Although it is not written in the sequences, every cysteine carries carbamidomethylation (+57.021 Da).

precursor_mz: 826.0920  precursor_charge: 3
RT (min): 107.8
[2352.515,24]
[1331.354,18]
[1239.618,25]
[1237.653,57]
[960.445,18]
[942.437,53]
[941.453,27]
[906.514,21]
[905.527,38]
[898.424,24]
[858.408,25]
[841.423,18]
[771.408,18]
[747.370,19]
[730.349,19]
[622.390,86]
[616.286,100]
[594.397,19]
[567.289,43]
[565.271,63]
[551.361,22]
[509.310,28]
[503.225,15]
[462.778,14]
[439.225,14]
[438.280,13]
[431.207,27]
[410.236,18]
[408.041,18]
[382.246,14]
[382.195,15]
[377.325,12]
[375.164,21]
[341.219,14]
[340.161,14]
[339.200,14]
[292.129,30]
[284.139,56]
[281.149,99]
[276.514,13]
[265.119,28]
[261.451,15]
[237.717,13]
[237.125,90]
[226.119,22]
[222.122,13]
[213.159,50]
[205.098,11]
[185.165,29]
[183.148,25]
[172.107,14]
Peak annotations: 185.165 [a2]; 213.159 [b2]; 226.119 [internal AGP]; 281.149 [y2]; 339.200 [internal LAGP]; 340.161 [internal GQPG]; 341.219 [b4]; 382.195 [y3]; 431.207 [internal PWF]; 438.280 [b5]; 551.361 [b6]; 567.289 [internal PGQGVQ]; 594.397 [a7]; 616.286 [internal PWFGQ]; 622.390 [b7]; 905.527 [b9]; 1237.653 [b12]; 1239.618 [y11]
Hits:
1. VLAGPIAPWFGQPGQGVQYQTYV (0.90)
Formula: C118H170N28O31
Calculated monoisotopic mass: 2475.2587 Da
Precursor error: -1.8 ppm
Explained intensity: 46%
Source protein: TNT domain-containing protein (SMACR_01206, A0A8S8ZUK3)
Position in protein: 199-221
Termini: one end was not made by the enzyme

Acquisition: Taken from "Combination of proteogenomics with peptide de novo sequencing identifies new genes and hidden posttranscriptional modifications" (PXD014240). Taxonomy: Sordaria macrospora. Sample details: strain: R19027 (wild type); genotype: wild type; genome: PRJNA391581; material: mycelium; time: 7 days; medium: BMM liquid medium; method: trypsin digestion, pH 8. The sample was digested using trypsin.